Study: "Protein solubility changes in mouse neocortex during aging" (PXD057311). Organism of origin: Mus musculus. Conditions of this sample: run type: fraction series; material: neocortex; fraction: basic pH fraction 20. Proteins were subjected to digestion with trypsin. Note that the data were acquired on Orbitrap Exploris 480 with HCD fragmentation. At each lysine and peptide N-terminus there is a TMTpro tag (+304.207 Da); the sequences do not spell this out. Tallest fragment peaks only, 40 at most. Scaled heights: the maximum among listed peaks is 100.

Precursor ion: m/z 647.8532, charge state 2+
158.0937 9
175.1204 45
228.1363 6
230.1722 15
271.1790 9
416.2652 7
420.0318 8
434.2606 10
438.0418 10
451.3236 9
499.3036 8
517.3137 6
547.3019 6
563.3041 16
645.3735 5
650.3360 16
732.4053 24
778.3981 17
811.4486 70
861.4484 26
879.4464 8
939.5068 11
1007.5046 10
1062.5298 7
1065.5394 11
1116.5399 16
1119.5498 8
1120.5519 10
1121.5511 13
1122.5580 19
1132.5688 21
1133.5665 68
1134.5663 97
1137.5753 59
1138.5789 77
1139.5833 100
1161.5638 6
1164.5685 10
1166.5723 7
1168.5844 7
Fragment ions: y1 +R (175.1204), y3 +QI (416.2652), y4 +T (517.3137), y5 +Q (645.3735), y6 +S (732.4053), y7 +E (861.4484), b1 +E (434.2606), b2 +E (563.3041), b3 +S (650.3360), b4 +Q (778.3981), b5 +T (879.4464), b6 +Q (1007.5046), y1-NH3 (158.0937), y2-NH3 (271.1790), y4-H2O (499.3036)
Rank 1: EESQTQIR (near certain)
Elemental formula: C47[13C]7H92N14[15N]2O20
Calculated monoisotopic mass: 1293.6849 Da
Share of listed intensity explained: 24%
Cleavages seen: 7 of 7
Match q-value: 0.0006
Protein match: Liprin-alpha-3 (Ppfia3, P60469)
Position in protein: 1029-1036
Species: Mus musculus
Order not fixed by the main ion series: none